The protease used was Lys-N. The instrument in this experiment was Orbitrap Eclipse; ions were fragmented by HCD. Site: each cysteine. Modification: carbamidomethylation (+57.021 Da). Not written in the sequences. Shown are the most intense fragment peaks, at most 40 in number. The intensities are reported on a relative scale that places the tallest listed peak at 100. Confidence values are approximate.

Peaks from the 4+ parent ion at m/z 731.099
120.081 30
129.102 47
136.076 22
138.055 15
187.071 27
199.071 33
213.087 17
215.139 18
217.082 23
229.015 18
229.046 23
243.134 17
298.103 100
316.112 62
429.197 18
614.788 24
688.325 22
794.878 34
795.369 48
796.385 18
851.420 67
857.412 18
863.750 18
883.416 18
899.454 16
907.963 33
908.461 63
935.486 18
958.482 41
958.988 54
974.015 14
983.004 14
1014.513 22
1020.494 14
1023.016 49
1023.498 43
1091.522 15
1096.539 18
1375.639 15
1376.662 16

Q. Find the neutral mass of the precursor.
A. Result 2920.367 Da; calc: (m/z − 1.00728) × 4.

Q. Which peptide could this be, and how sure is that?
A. (ac)-GSELETAM(ox)ETLINVFHAHSGKEGDKY (confidence 99%)

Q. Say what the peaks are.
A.
120.081 → immonium F
136.076 → immonium Y
187.071 → b2
199.071 → int(SE-H2O)
215.139 → int(TL)
217.082 → int(SE)
243.134 → int(EL)
298.103 → b3-H2O
316.112 → b3
429.197 → b4
614.788 → y11 2+
688.325 → y12 2+
794.878 → y14 2+
796.385 → y7
851.420 → y15 2+
883.416 → y8
899.454 → y16-NH3 2+
907.963 → y16 2+
908.461 → y16 2+ 13C
958.482 → y17 2+
958.988 → y17 2+ 13C
1023.016 → y18 2+
1091.522 → y10
1096.539 → y19 2+
1375.639 → y12

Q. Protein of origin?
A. Protein S100-A1 (S100A1, P23297), residues 2 to 27.

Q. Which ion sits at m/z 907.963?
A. The annotation at m/z 907.963 is y16 2+, which stands for the last 16 residues (LINVFHAHSGKEGDKY), charge 2+.

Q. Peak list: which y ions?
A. y7, y8, y10, y11, y12, y14, y15, y16, y17, y18 and y19.

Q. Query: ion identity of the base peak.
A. You are looking at b3-H2O at m/z 298.103, which corresponds to the first 3 residues (GSE), charge 1+ after loss of water.